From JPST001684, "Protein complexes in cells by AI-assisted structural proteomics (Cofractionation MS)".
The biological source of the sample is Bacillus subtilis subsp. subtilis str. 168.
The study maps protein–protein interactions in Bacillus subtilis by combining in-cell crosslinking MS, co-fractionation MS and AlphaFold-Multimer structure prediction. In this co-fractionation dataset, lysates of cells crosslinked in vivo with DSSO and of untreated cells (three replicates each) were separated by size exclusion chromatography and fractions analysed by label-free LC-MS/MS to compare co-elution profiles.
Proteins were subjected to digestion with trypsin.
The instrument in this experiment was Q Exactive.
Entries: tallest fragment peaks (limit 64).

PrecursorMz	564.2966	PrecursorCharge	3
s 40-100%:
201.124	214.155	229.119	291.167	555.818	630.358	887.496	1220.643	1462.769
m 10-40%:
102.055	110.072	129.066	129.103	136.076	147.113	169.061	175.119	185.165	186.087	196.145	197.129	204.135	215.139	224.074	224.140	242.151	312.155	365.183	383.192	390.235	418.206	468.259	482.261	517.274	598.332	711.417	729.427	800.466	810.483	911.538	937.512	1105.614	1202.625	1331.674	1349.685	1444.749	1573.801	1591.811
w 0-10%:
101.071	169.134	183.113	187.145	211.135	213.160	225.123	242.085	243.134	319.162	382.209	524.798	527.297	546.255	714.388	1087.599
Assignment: VELEN[+0.9840]GHTVLAHVSGK - near certain
Monoisotopic mass: 1689.8686 Da
Precursor error: -0.4 ppm
Explained intensity: 50%
Source protein: Translation initiation factor IF-1 (infA, P20458)
Species: Bacillus subtilis
Order not fixed by the main ion series: none
Identified fragments: imm. E (102.055), imm. H (110.072), y1-H2O (129.103), y1 (147.113), internal-VL-CO (185.165), a2 (201.124), y2 (204.135), internal-VL (213.160), internal-EL-CO (215.139), internal-EL-H2O (225.123), b2 (229.119), internal-EL (243.134), y3 (291.167), y4 (390.235), y10²⁺ (524.798), y5 (527.297), y6 (598.332), y7 (711.417), y8 (810.483), y9 (911.538), y11-H2O (1087.599), y11 (1105.614), y12-H2O (1202.625), y12 (1220.643), y13-H2O (1331.674), y13 (1349.685), y14-H2O (1444.749), y14 (1462.769), y15-H2O (1573.801), y15 (1591.811)